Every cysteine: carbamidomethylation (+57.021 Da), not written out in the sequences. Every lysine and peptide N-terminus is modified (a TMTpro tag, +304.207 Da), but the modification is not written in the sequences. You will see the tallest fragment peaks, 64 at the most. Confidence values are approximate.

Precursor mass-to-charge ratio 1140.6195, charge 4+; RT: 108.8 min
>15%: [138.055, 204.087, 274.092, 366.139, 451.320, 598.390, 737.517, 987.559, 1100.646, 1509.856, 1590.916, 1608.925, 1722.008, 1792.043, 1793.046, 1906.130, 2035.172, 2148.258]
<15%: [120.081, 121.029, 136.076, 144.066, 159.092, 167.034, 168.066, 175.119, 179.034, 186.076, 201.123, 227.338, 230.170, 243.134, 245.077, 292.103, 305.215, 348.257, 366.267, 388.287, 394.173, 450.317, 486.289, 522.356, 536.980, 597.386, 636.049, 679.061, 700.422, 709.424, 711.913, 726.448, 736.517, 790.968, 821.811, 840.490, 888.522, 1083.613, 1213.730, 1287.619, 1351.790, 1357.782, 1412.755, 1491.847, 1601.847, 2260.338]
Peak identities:
mz,ion
451.320,y1 +K
598.390,y2 +F
726.448,y3 +Q
840.490,y4 +N
987.559,y5 +F
1100.646,y6 +I
1213.730,y7 +I
1357.782,y9 +GS
1601.847,y11 +DE
737.517,b1 +K
1351.790,b7
711.913,b8^2 +A
1509.856,b9 +S
1608.925,b10 +V
1722.008,b11 +I
1793.046,b12 +A
1906.130,b13 +L
2035.172,b14 +E
2148.258,b15 +L
709.424,y3-NH3
1083.613,y6-NH3
1491.847,b9-H2O
1590.916,b10-H2O
888.522,b12-NH3^2
201.123,internal SI
243.134,internal LE
245.077,internal DE
120.081,imm F
136.076,imm Y
305.215,cleaved tag
Candidate: KPPTFGDASVIALELLNSGYEFDEGSIIFNQFK (near certain)
Mass error: +0.7 ppm
Matched intensity: 72%
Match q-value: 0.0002
Neutral mass: 4558.449 Da

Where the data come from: The sample was sourced from Rattus norvegicus. Sample details: material: hippocampus; time: young adult (8 weeks old at start); tmt mix: ethanol gavage and water gavage rats; fraction: 11. Digested with trypsin. These spectra were measured on Q Exactive HF.